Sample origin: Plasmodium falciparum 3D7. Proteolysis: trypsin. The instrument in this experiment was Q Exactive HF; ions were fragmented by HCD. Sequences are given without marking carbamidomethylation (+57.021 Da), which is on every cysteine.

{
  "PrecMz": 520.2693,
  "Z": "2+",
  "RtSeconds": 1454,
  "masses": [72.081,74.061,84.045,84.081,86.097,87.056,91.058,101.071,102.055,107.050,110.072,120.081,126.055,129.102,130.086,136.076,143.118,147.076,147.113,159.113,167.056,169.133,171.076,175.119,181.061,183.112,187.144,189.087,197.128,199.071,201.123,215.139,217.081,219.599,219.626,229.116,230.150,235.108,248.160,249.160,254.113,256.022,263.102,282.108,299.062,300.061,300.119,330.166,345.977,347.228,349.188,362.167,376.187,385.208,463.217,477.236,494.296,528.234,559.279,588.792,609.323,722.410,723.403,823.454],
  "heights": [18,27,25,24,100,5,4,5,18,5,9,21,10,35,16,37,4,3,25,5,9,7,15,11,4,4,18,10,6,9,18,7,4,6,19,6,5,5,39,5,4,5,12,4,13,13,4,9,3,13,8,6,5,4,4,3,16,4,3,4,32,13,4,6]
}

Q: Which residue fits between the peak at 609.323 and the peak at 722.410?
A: With a residue mass of 113.084, leucine or isoleucine (L/I) matches the gap of 113.087.

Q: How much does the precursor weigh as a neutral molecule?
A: 1038.524 Da, calculated as (m/z − 1.00728) × 2.

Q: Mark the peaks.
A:
147.113: y1 +K
248.160: y2 +T
347.228: y3 +V
494.296: y4 +F
609.323: y5 +D
722.410: y6 +L
823.454: y7 +T
217.081: b2 +ES
129.102: y1-H2O
130.086: y1-NH3
230.150: y2-H2O
199.071: b2-H2O
300.119: b3-H2O
528.234: b5-H2O
102.055: a1
189.087: a2
183.112: int. VT-H2O
187.144: int. TL-CO
197.128: int. TL-H2O
201.123: int. VT
215.139: int. TL
229.116: int. LD
235.108: int. DF-CO
263.102: int. DF
330.166: int. TLD
376.187: int. LDF
463.217: int. DFVT
477.236: int. TLDF
72.081: imm(V)
74.061: imm(T)
84.045: imm(E-H2O)
84.081: imm(K-NH3)
86.097: imm(L/I)
120.081: imm(F)

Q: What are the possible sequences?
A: ESTLDFVTK
Probability: 99%
Close rivals: n/a

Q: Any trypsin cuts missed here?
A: No missed cleavages.